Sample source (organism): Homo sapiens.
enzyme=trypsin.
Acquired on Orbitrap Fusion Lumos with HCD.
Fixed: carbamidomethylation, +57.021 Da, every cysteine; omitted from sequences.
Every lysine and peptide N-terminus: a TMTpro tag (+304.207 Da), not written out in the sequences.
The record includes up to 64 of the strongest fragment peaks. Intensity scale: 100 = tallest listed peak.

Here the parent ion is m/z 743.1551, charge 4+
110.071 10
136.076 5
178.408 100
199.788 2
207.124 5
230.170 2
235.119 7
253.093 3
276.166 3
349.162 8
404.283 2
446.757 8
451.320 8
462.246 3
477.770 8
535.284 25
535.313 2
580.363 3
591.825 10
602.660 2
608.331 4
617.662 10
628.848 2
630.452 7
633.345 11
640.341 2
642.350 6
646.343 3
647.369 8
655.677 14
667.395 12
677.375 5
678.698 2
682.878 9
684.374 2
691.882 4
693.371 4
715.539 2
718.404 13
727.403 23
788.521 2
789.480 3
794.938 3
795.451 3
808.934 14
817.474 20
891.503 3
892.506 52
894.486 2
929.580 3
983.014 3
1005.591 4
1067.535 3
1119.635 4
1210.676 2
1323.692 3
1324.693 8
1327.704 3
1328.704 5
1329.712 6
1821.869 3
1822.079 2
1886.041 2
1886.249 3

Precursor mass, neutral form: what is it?
Take the m/z, subtract 1.00728, multiply what remains by 4, and you get 2968.591 Da.

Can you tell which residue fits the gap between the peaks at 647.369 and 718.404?
The spacing comes out at 71.035. That corresponds to alanine (A), residue mass 71.037.

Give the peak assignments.
y(1): 451.320
y(2): 580.363
y(3): 667.395
y(4): 795.451
y(5): 892.506
y(5)++: 446.757
y(6): 1005.591
y(7): 1119.635
y(8)++: 628.848
y(9)++: 677.375
y(13)++: 894.486
b(3): 647.369
b(4): 718.404
b(5): 817.474
b(6)++: 477.770
b(7)++: 535.284
b(8)++: 591.825
b(9)++: 642.350
b(10)++: 691.882
b(11)++: 727.403
b(12)++: 808.934
b(14)+++: 617.662
b(15)++: 983.014
b(15)+++: 655.677
b(16)+++: 693.371
b(9)-H2O++: 633.345
b(10)-H2O++: 682.878
a(5): 789.480
int(PH-CO): 207.124
int(PH): 235.119
int(HD): 253.093
int(PHN): 349.162
int(PHNI): 462.246
imm H: 110.071
imm Y: 136.076

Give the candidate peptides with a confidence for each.
NLDAVHDITVAYPHNIPQSEK
Confidence in the match: 0.99
Alternative assignments: none

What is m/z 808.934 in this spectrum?
Ion b(12)++ is the peak at m/z 808.934: the first 12 residues (NLDAVHDITVAY), charge 2+.

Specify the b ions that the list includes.
b3, b4, b5, b6, b7, b8, b9, b10, b11, b12, b14, b15 and b16.

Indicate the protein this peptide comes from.
Lysocardiolipin acyltransferase 1 (LCLAT1, Q6UWP7), residues 250 to 270.